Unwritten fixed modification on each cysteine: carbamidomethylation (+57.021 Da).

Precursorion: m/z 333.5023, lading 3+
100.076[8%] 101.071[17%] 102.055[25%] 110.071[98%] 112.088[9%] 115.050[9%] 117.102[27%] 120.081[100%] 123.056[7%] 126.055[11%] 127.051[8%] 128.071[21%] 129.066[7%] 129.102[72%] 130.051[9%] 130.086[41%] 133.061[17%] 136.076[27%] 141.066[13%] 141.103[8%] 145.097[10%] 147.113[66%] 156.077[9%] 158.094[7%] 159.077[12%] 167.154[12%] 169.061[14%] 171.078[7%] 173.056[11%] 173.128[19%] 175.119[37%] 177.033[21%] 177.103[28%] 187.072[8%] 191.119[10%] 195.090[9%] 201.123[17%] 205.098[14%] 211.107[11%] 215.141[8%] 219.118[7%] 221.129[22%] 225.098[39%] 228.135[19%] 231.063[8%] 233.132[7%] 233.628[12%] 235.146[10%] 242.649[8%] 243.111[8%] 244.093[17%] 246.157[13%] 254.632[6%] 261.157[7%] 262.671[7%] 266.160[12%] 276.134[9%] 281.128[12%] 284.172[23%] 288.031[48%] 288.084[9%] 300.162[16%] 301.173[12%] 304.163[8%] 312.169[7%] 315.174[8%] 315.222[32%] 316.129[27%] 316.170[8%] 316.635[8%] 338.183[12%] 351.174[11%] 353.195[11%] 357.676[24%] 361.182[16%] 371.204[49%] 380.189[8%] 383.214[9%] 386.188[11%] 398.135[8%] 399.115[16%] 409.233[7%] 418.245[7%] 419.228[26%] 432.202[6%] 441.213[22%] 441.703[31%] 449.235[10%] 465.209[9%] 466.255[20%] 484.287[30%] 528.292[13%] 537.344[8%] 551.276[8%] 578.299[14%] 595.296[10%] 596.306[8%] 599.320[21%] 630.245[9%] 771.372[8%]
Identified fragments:
imm(Q)	101.071
imm(H)	110.071
y1-H2O	129.102
y1-NH3	130.086
y1	147.113
y3-H2O 2+	177.103
b2-NH3	211.107
b2	228.135
y4 2+	242.649
y2-H2O	266.160
y2	284.172
int. GN(deam)D	288.084
y5 2+	300.162
int. ISH	338.183
y3-H2O	353.195
y6 2+	357.676
y3	371.204
y7 2+	386.188
y8-H2O 2+	441.213
y8-NH3 2+	441.703
y4	484.287
y5	599.320
y7	771.372
Candidate: VQGN(deam)DISHK (almost certain)
Modified residues: deamidation on N4
Chemical formula: C41H67N13O16
Cleavages seen: 7 of 8
Source protein: V-set and transmembrane domain-containing protein 2A (VSTM2A, Q8TAG5)
Residues: 103-111
Neutral mass: 997.485 Da
Residues whose order the peaks leave open: V1-Q2

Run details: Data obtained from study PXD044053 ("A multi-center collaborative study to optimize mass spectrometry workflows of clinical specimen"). The sample material stems from Homo sapiens. Proteolytic enzyme: trypsin. Acquired with HCD fragmentation.